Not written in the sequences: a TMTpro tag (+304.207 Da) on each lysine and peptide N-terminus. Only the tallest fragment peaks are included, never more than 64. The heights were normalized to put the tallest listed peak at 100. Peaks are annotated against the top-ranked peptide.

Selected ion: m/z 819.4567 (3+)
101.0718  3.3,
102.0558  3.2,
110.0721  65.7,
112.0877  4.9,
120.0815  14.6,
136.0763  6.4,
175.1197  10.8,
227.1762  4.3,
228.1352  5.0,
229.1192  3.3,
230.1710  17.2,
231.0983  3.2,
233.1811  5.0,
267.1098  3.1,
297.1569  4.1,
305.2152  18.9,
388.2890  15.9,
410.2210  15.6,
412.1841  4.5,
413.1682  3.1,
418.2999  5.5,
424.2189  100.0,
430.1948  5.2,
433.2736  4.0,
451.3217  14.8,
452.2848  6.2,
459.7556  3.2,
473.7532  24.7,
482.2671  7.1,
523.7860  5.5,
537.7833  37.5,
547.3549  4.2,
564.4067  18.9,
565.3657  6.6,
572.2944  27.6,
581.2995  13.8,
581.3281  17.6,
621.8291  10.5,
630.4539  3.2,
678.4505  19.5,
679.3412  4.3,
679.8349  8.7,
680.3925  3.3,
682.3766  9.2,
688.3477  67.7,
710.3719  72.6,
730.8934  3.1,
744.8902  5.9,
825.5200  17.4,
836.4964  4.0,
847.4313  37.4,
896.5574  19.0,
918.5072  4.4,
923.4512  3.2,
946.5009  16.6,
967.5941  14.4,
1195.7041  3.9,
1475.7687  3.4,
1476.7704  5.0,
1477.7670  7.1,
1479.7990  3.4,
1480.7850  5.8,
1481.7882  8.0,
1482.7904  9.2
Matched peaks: no ion series assigned
Call: no confident match
Precursor neutral mass: 2455.348 Da

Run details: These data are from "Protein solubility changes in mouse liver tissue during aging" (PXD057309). Biological source: Mus musculus. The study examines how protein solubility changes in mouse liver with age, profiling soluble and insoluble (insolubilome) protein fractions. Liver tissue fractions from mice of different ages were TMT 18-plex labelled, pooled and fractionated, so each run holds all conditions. Cleaved with trypsin. MS instrument: Orbitrap Exploris 480 | fragmentation: HCD.